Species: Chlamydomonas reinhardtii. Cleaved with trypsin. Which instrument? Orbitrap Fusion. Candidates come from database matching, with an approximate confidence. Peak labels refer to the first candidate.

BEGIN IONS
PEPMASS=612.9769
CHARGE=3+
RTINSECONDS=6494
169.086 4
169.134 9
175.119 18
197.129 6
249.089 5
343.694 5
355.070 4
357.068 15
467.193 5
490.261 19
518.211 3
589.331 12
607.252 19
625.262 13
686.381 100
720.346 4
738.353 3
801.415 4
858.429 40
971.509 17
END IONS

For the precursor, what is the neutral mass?
The neutral mass is 1835.909 Da, from (m/z − 1.00728) × 3.

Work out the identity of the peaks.
169.134 internal-PV-CO | 175.119 y1 | 197.129 internal-PV | 249.089 b2 | 343.694 y6(2+) | 467.193 b4 | 490.261 y4 | 589.331 y5 | 607.252 b6-H2O | 625.262 b6 | 686.381 y6 | 738.353 b7 | 801.415 y7 | 858.429 y8 | 971.509 y9

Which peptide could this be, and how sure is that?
{"M[+15.9949]TFASAIQIGDPVSIDR": "secure"}

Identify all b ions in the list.
b2, b4, b6 and b7.

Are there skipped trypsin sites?
Zero.